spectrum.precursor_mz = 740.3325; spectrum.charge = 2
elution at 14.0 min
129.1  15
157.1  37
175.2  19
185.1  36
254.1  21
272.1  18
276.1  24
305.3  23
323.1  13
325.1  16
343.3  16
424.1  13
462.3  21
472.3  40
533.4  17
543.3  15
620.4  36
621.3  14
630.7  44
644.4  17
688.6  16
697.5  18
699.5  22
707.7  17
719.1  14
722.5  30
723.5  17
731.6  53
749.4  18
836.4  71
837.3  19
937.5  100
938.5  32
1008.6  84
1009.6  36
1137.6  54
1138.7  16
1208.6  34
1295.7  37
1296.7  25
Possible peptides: {"SPSAEATSESAGETR": "99%"}
Mass error: +1.3 ppm
Intensity explained: 79%
Bonds covered: 12 of 14
Precursor neutral mass: 1478.650 Da
Stretches of unproven order: S1-P2, G12-E13
Annotated peaks:
- 157.1: a2 or y1-H2O
- 175.2: y1
- 185.1: b2
- 254.1: b3-H2O
- 272.1: b3
- 276.1: y2
- 325.1: b4-H2O
- 343.3: b4
- 462.3: y4
- 472.3: b5
- 533.4: y5
- 543.3: b6
- 620.4: y6
- 621.3: y6 iso1
- 644.4: b7
- 731.6: p-H2O^2
- 749.4: y7
- 836.4: y8
- 837.3: y8 iso1
- 937.5: y9
- 938.5: y9 iso1
- 1008.6: y10
- 1009.6: y10 iso1
- 1137.6: y11
- 1138.7: y11 iso1
- 1208.6: y12
- 1295.7: y13
- 1296.7: y13 iso1

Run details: The sample was sourced from Toxoplasma gondii. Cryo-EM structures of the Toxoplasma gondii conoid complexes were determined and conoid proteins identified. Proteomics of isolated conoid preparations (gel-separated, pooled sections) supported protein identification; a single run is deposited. Enzymatic digestion was performed using trypsin. Spectra from Orbitrap Eclipse. MS2 resolution: low (0.5 m/z tolerance).